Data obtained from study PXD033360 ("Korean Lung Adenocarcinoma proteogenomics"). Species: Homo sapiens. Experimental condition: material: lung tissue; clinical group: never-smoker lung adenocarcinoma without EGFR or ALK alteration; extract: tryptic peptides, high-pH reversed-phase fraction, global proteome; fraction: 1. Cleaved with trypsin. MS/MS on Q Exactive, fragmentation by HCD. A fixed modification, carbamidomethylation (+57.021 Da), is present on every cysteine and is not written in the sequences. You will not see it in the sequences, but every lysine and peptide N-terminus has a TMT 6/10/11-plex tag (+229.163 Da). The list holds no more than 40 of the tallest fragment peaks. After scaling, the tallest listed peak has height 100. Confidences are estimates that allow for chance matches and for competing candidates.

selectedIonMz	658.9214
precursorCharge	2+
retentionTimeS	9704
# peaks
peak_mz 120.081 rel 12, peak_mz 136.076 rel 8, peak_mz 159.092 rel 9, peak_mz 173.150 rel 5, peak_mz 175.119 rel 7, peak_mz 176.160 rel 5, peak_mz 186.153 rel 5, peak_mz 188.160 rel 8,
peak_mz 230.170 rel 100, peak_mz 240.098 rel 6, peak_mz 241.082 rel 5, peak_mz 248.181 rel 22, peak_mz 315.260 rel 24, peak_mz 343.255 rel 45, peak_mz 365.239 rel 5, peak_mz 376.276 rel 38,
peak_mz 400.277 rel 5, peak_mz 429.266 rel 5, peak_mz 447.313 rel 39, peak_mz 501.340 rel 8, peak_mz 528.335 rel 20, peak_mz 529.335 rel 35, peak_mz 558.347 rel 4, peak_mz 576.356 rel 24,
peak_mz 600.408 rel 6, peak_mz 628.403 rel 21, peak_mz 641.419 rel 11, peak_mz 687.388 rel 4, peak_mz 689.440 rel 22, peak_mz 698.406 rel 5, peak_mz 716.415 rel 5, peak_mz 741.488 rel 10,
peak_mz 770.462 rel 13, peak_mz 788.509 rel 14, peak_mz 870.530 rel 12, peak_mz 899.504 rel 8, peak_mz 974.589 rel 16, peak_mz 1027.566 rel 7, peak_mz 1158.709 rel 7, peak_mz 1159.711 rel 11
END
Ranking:
1. LWVIEAK [0.99]
Elemental formula: C58[13C]8H107N11[15N]2O14
Bonds covered: 6 of 6
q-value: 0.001
Protein: Disabled homolog 2-interacting protein (DAB2IP, Q5VWQ8)
Position in protein: 217-223
Protein's organism: Homo sapiens
Precursor neutral mass: 1315.828 Da
Order not fixed by the main ion series: none
Interpreted peaks:
376.276,y1+
447.313,y2+
576.356,y3+
689.440,y4+
788.509,y5+
974.589,y6+
343.255,b1+
529.335,b2+
628.403,b3+
741.488,b4+
870.530,b5+
558.347,y3-H2O+
315.260,a1+
501.340,a2+
600.408,a3+
159.092,imm W
230.170,cleaved tag